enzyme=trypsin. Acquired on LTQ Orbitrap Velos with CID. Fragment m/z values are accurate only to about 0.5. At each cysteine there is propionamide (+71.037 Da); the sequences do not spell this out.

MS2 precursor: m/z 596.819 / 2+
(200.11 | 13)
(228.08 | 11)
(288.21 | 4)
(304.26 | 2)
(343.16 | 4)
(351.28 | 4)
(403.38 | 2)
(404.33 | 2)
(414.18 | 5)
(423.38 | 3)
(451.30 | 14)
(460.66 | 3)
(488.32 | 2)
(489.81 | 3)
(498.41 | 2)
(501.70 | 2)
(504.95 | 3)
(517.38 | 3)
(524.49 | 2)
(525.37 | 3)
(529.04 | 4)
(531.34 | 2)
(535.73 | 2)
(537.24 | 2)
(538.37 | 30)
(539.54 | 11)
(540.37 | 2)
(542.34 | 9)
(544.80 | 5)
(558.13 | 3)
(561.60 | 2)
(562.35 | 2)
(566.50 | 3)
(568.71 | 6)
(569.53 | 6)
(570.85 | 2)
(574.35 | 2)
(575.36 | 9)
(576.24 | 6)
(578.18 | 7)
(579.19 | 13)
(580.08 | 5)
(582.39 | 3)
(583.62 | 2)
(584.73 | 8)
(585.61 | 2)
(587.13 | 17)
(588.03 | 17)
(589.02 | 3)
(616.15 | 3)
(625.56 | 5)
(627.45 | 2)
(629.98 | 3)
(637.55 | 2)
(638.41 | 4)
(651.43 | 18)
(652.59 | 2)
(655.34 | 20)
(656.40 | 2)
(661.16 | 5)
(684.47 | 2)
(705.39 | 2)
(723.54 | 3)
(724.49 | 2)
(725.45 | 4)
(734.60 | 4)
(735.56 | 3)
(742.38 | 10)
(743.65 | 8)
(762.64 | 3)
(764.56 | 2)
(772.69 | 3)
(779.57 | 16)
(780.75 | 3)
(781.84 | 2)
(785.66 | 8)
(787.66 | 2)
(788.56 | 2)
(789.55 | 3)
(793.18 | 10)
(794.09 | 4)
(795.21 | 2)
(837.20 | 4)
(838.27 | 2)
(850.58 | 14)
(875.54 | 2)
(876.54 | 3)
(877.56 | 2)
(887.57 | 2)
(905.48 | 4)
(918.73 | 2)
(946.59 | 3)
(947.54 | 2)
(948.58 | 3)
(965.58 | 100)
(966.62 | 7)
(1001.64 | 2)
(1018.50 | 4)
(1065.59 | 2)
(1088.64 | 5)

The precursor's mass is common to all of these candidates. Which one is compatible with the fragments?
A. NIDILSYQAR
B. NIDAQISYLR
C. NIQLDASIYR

The answer is B. b and y ions with a match: 10 for A, 15 for B and 11 for C.

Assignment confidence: 99%
Matched peaks: 288.21 -> y2 | 451.30 -> y3 | 538.37 -> y4 | 651.43 -> y5 | 779.57 -> y6 | 850.58 -> y7 | 965.58 -> y8 | 228.08 -> b2 | 343.16 -> b3 | 414.18 -> b4 | 542.34 -> b5 | 655.34 -> b6 | 742.38 -> b7 | 905.48 -> b8 | 1018.50 -> b9 | 948.58 -> y8-NH3 | 525.37 -> b5-NH3 | 638.41 -> b6-NH3 | 725.45 -> b7-NH3 | 200.11 -> a2 | 627.45 -> a6 | 588.03 -> precursor-H2O++ | 539.54 -> y4 iso1 | 652.59 -> y5 iso1 | 656.40 -> b6 iso1 | 780.75 -> y6 iso1 | 966.62 -> y8 iso1